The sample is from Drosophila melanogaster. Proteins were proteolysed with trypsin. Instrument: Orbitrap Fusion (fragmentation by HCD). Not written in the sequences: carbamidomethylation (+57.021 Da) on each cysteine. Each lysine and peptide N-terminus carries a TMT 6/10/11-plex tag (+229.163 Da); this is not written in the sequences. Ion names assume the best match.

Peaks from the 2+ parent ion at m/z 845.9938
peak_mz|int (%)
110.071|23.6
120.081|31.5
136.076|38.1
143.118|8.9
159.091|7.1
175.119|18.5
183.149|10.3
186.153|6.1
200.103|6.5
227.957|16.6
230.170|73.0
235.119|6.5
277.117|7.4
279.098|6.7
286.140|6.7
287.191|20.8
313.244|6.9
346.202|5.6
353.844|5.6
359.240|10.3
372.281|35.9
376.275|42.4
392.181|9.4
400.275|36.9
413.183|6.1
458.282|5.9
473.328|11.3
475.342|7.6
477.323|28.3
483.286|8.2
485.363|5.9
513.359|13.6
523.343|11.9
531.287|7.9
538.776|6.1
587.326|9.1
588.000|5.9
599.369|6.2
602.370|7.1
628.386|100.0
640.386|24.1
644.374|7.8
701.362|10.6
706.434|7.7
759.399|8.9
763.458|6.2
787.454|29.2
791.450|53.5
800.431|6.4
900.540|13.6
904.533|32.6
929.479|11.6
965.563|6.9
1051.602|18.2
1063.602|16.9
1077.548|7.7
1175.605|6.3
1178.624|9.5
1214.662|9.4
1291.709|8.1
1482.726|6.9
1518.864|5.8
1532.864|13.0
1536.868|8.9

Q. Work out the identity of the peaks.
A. y1 376.275; y2 477.323; y3 640.386; y4 787.454; y5 900.540; y6 1063.602; y7 1178.624; y8 1291.709; b1 287.191; b2 400.275; b3 513.359; b4 628.386; b5 791.450; b6 904.533; b7 1051.602; b8 1214.662; a2 372.281; a3 485.363; a5 763.458; internal DY 279.098; internal IDY 392.181; immonium F 120.081; immonium Y 136.076; whole tag 230.170

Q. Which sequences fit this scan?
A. GIIDYIFYTK, 99%

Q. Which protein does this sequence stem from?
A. poly(A)-specific ribonuclease (twin, Q8IMX1), residues 498 to 507.